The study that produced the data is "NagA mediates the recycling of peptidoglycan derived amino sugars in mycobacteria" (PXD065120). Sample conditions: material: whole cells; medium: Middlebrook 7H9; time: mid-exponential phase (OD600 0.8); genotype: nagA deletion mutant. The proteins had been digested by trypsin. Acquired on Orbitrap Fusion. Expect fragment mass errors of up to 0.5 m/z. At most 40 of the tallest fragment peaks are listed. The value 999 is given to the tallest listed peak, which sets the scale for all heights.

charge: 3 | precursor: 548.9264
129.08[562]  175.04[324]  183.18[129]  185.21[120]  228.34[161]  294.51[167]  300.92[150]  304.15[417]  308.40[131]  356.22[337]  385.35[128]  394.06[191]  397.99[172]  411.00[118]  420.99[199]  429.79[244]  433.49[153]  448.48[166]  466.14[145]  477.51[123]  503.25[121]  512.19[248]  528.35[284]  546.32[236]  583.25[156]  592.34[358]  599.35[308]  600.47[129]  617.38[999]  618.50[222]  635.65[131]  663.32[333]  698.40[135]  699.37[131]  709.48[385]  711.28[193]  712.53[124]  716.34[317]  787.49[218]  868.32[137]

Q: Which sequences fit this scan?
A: STHDAAQM(+15.99)AVAIEER
Match probability: 99%
Other possibilities: none

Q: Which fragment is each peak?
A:
- 175.04: y1
- 304.15: y2
- 356.22: b7 2+
- 385.35: y7-H2O 2+
- 429.79: b8 2+
- 512.19: b5
- 528.35: y4-H2O
- 546.32: y4
- 583.25: b6
- 599.35: y5-H2O
- 600.47: y5-H2O isotope
- 617.38: y5
- 618.50: y5 isotope
- 698.40: y6-H2O
- 711.28: b7
- 716.34: y6
- 787.49: y7

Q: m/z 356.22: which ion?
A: Peak m/z 356.22 -> b7 2+: the first 7 residues (STHDAAQ), charge 2+.

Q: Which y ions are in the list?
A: y1, y2, y4, y5, y6 and y7.

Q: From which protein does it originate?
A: Thiamine-phosphate synthase (thiE, A0QQK7), residues 126 to 140.